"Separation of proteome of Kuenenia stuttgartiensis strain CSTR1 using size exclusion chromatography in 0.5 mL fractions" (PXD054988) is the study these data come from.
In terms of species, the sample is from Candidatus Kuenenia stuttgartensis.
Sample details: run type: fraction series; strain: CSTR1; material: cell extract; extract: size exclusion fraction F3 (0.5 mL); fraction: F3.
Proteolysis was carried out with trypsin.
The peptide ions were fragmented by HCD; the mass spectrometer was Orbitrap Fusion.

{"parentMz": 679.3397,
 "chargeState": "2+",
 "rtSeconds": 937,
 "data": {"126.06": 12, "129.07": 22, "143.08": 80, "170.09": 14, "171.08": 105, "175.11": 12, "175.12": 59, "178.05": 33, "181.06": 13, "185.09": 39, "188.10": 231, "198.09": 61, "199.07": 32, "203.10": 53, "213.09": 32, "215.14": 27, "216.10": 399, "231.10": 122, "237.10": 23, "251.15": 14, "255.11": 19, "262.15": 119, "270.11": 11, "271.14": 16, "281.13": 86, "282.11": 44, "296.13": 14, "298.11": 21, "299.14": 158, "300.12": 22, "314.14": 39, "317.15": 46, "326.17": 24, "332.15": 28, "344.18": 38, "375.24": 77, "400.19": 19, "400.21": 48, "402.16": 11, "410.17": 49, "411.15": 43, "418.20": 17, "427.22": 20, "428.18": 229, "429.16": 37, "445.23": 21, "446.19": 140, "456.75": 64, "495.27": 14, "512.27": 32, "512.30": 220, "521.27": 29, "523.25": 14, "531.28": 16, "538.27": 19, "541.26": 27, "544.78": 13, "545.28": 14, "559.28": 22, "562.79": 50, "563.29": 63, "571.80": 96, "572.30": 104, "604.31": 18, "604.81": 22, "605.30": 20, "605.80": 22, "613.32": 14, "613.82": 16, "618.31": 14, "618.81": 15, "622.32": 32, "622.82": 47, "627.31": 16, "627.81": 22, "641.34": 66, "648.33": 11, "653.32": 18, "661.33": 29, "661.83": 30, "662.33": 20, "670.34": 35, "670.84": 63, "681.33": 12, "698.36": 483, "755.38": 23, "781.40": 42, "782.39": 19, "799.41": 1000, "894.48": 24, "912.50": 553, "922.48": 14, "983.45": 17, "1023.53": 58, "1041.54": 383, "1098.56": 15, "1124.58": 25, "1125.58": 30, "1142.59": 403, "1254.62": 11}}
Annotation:
y1	175.12
y2	262.15
y3	375.24
y4	512.30
y5	641.34
y6	698.36
y7	799.41
y7(2+)	400.21
y8	912.50
y8(2+)	456.75
y9	1041.54
y9(2+)	521.27
y10	1142.59
y10(2+)	571.80
y11(2+)	622.32
b2	216.10
b3	317.15
b4	446.19
b5	559.28
b9	983.45
y4-NH3	495.27
y6-NH3	681.33
y7-H2O	781.40
y7-NH3	782.39
y8-H2O	894.48
y9-H2O	1023.53
y9-H2O(2+)	512.27
y10-H2O	1124.58
y10-H2O(2+)	562.79
y11-H2O(2+)	613.32
b2-H2O	198.09
b2-NH3	199.07
b3-H2O	299.14
b3-NH3	300.12
b4-H2O	428.18
b4-NH3	429.16
b5-H2O	541.26
a2	188.10
a4	418.20
a5	531.28
parent-H2O(2+)	670.34
TT-CO internal	175.11
TT-H2O internal	185.09
TT internal	203.10
TE-H2O internal	213.09
IT internal	215.14
TE internal	231.10
HL internal	251.15
TTE-H2O internal	314.14
TEI-H2O internal	326.17
TTE internal	332.15
TEI internal	344.18
TTEI internal	445.23
y10-H2O(2+) M+1	563.29
y10(2+) M+1	572.30
y11-H2O(2+) M+1	613.82
y11(2+) M+1	622.82
y10-H2O M+1	1125.58
Proposed peptide: NTTEITGEHLSR (confident, 99%)
Mods: none
Molecular formula: C55H92N18O22
Calculated monoisotopic mass: 1356.6634 Da
Bonds covered: 11 of 11
Order not shown by the fragments: none